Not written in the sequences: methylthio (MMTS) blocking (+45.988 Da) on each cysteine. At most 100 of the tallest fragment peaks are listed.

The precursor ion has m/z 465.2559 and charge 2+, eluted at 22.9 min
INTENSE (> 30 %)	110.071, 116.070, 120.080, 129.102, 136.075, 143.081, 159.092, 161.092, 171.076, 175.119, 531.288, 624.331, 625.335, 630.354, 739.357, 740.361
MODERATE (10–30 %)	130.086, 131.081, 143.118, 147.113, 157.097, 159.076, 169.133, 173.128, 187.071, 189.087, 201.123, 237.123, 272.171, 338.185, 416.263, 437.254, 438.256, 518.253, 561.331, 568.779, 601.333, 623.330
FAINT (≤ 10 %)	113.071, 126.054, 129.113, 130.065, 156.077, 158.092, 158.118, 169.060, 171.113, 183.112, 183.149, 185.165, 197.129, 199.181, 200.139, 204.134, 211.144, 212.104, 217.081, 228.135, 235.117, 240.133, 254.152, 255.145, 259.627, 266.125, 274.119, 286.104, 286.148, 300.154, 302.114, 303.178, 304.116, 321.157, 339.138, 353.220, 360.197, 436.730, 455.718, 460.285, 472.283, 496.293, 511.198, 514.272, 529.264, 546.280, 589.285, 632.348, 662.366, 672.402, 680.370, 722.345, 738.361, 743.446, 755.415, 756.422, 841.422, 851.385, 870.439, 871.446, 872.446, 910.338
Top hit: EGLVDIQR
Match confidence: 0.99
Modified residues: none; Chemical formula: C39H68N12O14; Monoisotopic mass: 928.4978 Da; Precursor mass error: -0.6 ppm; Intensity explained: 18%; Cleavages seen: 6 of 7; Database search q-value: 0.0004; Precursor neutral mass: 928.497 Da; Stretches of unproven order: E1-G2
Peak labels: 129.11 [imm R], 158.09 [y1-NH3], 159.08 [a2], 169.06 [b2-H2O], 175.12 [y1], 187.07 [b2], 286.15 [y2-NH3], 300.15 [b3], 303.18 [y2], 416.26 [y3], 531.29 [y4], 630.35 [y5], 738.36 [b7-NH3], 743.45 [y6]

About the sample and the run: The proteins were cleaved with trypsin. Setup: Orbitrap Exploris 480, HCD.